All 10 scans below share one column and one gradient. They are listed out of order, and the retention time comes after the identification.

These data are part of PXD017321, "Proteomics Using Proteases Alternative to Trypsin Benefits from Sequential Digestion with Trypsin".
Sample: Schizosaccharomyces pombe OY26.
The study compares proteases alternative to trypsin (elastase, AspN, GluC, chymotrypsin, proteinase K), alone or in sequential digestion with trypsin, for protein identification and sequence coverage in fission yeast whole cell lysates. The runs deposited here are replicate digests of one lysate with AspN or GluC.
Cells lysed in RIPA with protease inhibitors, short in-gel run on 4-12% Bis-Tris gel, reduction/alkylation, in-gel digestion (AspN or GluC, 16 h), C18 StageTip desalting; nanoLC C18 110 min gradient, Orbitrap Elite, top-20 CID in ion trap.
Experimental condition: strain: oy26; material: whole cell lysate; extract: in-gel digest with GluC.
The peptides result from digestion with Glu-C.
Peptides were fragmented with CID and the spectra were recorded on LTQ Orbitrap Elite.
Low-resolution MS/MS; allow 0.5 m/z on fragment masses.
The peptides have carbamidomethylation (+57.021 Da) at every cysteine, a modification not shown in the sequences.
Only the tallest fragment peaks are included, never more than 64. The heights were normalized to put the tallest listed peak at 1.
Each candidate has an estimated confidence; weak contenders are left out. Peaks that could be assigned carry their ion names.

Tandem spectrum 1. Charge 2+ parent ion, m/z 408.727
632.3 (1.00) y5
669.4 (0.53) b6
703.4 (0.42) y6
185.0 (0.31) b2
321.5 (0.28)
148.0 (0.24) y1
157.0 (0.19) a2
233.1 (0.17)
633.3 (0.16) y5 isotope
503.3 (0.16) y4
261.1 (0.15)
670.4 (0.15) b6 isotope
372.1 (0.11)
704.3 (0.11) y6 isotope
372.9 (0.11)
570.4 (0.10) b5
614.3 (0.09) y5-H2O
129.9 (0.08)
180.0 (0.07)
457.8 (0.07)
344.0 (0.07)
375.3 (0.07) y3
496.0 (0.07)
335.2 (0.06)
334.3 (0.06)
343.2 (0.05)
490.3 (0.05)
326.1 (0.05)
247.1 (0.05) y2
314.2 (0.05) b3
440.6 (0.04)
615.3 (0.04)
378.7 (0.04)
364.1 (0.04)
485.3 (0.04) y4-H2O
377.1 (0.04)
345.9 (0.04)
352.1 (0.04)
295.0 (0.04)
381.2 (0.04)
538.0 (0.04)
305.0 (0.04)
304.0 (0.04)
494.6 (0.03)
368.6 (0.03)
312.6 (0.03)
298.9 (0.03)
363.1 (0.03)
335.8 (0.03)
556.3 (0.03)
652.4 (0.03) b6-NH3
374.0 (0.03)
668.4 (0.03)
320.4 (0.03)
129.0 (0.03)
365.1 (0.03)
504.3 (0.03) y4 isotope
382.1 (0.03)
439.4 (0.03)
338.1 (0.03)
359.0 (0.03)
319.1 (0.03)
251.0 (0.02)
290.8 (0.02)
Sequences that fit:
1) IAEKQVE [high, 85%]
2) LAQKDIE [very low, 10%]
tR = 34.3 min

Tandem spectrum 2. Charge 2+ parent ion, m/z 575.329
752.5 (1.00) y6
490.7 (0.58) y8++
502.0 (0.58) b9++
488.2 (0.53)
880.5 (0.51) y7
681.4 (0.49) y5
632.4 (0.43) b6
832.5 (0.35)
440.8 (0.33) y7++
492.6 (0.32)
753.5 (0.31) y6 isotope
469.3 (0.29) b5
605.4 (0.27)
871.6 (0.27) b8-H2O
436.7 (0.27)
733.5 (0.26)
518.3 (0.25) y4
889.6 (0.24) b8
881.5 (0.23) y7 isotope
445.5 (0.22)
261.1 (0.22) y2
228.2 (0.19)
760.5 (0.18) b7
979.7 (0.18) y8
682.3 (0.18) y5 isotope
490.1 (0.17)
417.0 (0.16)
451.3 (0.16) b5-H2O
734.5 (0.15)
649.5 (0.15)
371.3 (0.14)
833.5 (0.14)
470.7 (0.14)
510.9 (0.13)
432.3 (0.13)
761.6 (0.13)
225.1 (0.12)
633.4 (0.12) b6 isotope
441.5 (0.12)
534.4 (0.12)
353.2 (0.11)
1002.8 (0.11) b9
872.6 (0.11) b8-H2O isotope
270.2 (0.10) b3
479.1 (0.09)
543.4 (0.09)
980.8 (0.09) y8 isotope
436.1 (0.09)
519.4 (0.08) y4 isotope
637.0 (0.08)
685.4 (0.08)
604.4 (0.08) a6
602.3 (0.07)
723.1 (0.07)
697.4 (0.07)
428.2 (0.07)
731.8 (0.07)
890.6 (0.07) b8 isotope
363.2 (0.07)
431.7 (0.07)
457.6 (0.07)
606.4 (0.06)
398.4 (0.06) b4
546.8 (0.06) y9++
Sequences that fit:
1) GIVKAYKELE [very high, 99%]
tR = 54.6 min

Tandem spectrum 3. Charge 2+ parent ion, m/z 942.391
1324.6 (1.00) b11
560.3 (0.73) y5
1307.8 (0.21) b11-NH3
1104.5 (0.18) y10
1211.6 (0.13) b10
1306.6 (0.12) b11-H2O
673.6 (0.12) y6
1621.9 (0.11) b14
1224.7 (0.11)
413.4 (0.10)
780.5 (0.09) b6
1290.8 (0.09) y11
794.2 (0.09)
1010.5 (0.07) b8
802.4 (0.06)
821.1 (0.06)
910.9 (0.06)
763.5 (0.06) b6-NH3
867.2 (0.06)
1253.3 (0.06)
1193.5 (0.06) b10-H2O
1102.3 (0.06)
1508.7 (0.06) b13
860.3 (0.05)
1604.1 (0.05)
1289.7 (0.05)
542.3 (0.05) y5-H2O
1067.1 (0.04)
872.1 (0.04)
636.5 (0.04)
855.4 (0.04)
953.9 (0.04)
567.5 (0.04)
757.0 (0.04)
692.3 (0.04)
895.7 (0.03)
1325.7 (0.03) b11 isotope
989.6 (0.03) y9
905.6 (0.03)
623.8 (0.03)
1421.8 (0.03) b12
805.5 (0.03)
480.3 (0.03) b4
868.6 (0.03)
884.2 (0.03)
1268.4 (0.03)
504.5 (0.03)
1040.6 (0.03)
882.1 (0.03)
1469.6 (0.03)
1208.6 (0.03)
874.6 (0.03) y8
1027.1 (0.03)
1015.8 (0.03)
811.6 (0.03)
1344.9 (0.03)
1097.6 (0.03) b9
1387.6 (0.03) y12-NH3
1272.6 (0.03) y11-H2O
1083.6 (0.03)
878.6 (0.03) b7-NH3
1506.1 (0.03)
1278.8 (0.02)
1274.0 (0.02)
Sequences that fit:
1) FACTNWDDSNLPSLDE [very high, 99%]
tR = 108.9 min

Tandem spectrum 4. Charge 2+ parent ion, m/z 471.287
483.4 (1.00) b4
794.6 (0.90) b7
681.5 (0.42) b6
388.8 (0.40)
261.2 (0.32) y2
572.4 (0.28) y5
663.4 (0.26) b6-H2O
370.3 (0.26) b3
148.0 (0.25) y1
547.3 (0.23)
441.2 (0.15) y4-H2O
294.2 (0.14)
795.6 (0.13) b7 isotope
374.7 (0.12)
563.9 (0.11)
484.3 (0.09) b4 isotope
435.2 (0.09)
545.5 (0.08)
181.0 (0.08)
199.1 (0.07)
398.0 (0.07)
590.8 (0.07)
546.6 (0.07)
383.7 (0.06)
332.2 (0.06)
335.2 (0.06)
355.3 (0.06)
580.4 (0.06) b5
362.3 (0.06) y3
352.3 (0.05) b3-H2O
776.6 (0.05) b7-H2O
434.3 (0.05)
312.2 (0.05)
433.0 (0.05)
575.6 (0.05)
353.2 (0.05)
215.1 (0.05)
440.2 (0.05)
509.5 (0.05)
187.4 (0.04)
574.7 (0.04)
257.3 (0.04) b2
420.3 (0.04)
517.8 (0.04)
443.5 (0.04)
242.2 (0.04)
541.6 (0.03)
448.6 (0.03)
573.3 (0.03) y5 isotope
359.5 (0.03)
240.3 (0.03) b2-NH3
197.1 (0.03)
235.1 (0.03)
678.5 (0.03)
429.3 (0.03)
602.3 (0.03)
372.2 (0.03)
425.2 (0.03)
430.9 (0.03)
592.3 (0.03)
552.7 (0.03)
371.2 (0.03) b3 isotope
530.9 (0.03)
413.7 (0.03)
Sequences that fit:
1) KQILPTLE [very high, 99%]
tR = 74.6 min

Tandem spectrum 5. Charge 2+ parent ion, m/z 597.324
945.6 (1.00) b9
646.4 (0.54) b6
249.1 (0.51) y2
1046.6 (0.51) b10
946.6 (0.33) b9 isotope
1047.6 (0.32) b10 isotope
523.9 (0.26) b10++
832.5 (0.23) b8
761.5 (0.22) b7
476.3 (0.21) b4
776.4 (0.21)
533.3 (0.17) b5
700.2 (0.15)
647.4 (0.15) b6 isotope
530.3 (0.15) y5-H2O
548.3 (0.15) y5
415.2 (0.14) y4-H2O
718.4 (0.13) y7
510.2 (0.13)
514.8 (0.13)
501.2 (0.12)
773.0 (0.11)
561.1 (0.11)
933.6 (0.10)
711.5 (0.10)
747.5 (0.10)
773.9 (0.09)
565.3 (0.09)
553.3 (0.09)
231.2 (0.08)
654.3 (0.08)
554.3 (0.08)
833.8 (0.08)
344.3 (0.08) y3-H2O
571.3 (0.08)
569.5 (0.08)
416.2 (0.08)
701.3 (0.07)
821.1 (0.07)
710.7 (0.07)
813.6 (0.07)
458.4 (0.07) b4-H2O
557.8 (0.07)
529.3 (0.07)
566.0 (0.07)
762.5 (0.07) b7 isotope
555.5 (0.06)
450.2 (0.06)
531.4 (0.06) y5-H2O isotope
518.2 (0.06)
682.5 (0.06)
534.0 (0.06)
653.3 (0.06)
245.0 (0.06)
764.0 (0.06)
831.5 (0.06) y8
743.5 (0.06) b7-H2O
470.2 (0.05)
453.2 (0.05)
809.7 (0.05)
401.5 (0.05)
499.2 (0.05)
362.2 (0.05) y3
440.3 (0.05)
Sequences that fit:
1) KSFIGLDALTE [very high, 99%]
tR = 96.7 min

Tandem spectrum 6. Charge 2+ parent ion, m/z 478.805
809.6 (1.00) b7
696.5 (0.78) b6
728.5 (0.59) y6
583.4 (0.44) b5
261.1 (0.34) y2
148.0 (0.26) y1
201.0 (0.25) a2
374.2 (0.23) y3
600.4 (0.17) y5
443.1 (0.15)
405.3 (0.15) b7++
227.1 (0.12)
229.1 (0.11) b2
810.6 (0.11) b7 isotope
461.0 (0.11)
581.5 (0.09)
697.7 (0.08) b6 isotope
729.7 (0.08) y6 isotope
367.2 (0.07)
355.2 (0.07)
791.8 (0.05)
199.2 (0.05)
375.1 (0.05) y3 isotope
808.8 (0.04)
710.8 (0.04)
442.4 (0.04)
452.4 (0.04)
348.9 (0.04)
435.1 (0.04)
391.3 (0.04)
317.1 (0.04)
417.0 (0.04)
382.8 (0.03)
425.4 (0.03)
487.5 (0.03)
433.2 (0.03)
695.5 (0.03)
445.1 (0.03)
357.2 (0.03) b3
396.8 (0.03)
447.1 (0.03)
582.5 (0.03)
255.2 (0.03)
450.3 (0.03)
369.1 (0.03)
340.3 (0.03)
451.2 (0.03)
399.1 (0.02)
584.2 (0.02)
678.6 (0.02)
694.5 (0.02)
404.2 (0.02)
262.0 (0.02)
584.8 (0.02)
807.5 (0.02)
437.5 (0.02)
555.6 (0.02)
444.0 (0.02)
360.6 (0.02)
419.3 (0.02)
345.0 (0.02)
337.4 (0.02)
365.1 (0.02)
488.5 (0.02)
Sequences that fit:
1) DIKILLLE [very high, 98%]
tR = 113.6 min

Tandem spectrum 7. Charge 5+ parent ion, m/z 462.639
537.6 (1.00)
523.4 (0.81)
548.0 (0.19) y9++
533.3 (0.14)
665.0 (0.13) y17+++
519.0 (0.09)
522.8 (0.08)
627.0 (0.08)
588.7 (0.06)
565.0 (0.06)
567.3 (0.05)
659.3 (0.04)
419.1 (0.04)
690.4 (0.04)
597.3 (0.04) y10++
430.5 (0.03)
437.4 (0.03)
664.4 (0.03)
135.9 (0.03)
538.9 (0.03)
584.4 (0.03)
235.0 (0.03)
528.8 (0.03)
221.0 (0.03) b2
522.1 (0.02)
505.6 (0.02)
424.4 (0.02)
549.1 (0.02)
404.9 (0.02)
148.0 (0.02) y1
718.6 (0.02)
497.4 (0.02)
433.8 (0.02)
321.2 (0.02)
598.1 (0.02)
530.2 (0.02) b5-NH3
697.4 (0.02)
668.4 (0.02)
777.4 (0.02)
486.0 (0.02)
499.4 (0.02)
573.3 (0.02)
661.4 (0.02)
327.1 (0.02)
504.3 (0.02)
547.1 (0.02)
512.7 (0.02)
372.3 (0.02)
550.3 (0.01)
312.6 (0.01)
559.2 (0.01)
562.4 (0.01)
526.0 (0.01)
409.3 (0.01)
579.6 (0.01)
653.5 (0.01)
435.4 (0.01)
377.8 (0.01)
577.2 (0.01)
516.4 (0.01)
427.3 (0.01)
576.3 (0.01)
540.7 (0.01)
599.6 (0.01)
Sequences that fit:
1) YGPNDAKKNQVTAVRRDTFE [very high, 99%]
tR = 51.2 min

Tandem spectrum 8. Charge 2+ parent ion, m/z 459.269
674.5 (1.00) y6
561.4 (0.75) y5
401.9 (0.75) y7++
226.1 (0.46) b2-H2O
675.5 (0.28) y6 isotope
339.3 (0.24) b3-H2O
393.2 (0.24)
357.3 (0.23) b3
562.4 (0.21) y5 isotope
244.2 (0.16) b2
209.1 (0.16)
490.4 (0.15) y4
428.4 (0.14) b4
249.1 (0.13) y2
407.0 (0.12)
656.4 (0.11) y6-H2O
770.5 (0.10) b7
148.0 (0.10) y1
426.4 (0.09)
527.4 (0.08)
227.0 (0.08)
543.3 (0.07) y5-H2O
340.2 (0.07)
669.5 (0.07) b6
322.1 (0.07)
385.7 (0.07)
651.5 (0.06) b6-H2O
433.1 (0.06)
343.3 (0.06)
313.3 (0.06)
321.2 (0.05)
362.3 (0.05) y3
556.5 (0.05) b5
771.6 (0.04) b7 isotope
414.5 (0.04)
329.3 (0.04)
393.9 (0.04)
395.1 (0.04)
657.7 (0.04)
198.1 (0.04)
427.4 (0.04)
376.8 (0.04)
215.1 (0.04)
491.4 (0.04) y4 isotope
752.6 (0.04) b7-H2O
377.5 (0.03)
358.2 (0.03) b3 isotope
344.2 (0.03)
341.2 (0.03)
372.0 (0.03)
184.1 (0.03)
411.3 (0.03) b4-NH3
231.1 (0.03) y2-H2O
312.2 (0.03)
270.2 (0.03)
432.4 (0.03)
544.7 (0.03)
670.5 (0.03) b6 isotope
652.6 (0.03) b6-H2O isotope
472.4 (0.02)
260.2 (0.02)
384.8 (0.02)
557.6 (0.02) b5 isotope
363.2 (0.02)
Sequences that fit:
1) DKLAKLTE [very high, 99%]
tR = 44.2 min

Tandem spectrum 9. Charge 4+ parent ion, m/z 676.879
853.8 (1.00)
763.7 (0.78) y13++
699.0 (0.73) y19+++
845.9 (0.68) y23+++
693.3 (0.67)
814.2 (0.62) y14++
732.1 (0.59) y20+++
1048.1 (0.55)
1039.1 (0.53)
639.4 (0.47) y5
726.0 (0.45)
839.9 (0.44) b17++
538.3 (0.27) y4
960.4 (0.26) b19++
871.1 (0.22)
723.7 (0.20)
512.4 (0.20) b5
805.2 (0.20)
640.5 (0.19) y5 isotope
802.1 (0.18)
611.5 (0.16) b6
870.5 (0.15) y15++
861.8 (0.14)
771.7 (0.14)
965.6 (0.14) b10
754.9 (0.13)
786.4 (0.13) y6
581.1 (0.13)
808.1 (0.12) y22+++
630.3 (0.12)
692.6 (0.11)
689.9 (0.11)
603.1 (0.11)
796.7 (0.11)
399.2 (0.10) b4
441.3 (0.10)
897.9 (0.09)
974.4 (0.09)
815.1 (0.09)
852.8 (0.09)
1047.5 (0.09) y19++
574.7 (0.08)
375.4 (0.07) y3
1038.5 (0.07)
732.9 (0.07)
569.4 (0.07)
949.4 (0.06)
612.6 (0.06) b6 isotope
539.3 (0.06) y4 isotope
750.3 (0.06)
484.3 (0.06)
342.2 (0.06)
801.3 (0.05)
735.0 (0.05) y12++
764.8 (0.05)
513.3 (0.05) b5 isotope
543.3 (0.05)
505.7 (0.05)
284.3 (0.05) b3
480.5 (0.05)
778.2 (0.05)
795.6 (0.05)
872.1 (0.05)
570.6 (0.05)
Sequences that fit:
1) GILDIVPTGVITGDNVLKLFTYARE [very high, 99%]
tR = 131.4 min

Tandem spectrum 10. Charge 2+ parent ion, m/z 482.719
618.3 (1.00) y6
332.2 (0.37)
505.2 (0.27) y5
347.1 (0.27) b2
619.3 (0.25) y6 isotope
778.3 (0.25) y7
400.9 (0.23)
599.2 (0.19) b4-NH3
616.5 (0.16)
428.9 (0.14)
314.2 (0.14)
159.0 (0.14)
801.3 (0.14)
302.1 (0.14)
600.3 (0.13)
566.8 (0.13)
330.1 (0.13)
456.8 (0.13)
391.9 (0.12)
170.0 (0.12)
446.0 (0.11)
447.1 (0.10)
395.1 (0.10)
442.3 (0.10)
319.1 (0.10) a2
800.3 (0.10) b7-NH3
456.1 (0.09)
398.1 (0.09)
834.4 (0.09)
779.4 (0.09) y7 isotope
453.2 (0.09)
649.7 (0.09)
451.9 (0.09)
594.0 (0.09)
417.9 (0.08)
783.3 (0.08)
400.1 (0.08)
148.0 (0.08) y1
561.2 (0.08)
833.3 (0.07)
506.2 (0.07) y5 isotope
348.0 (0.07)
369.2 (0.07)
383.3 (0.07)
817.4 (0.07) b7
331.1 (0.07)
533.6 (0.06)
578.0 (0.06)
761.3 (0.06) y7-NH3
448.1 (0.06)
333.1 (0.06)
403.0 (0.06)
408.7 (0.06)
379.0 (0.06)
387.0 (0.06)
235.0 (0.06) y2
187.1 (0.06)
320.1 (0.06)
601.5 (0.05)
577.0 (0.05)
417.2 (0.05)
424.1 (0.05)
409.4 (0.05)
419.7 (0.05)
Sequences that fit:
1) WCIRGGSE [very high, 99%]
tR = 55.4 min